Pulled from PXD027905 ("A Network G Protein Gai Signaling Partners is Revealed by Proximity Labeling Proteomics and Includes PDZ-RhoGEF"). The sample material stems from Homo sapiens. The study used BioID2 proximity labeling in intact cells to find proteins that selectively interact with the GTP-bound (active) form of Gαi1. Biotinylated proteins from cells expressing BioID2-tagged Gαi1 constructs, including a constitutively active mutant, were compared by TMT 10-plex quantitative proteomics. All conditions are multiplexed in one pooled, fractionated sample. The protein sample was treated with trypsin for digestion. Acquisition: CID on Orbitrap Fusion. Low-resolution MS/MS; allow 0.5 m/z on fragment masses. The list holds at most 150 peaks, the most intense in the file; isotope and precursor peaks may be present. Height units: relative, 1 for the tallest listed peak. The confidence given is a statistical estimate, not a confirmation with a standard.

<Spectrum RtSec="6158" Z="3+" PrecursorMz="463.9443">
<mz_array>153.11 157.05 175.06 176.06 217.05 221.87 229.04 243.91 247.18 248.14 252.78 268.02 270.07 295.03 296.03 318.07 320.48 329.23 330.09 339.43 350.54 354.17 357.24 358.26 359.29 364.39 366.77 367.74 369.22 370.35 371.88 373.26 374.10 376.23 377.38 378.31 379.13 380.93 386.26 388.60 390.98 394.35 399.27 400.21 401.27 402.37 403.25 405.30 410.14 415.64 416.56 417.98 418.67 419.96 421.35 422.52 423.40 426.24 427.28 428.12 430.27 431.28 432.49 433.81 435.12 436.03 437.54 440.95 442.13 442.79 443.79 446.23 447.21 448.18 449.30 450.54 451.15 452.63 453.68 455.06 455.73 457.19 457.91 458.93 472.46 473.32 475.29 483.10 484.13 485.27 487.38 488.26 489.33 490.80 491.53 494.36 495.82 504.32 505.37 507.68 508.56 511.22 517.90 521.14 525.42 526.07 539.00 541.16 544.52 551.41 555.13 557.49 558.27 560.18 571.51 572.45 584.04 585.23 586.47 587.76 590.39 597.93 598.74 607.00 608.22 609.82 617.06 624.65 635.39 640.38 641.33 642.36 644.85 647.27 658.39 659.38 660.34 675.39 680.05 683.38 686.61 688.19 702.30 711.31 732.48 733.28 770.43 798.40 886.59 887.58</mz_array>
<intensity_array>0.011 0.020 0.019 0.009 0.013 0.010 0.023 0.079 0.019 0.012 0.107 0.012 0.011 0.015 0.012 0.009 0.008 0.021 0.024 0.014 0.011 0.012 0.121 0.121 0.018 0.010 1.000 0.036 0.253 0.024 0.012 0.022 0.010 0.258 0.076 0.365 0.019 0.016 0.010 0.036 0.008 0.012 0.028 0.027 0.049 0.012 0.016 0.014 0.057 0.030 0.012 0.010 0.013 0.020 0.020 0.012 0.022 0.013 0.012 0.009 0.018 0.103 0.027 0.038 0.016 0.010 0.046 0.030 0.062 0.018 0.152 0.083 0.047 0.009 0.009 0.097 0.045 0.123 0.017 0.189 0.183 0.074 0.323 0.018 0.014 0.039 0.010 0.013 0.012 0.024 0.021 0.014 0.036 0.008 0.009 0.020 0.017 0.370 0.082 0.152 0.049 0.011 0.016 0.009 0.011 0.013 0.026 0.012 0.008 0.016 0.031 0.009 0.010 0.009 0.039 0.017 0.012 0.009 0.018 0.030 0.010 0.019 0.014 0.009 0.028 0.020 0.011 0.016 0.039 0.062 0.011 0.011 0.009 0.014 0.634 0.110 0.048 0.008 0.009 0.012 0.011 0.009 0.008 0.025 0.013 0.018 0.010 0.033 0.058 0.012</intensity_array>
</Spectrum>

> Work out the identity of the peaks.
{"376.23": "y1", "504.32": "y2", "252.78": "y2²⁺", "635.39": "y3", "366.77": "y4²⁺", "329.23": "b1", "571.51": "b3", "658.39": "b4", "378.31": "b5²⁺", "886.59": "b6", "443.79": "b6²⁺", "507.68": "b7²⁺", "369.22": "b5-H2O²⁺", "377.38": "y1 13C", "505.37": "y2 13C", "572.45": "b3 13C", "659.38": "b4 13C", "887.58": "b6 13C"}

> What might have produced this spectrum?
{"[+229.1629]-VELSPMQK[+229.1629]": "99%"}

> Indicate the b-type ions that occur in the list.
b1, b3, b4, b5, b6 and b7.

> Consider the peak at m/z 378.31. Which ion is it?
The signal at m/z 378.31 is annotated b5²⁺: the first 5 residues (VELSP), charge 2+.

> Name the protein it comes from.
Chromodomain-helicase-DNA-binding protein 3 (CHD3, Q12873), residues 986 to 993 (other genes whose proteins hold it: 1).

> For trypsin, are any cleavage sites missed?
No.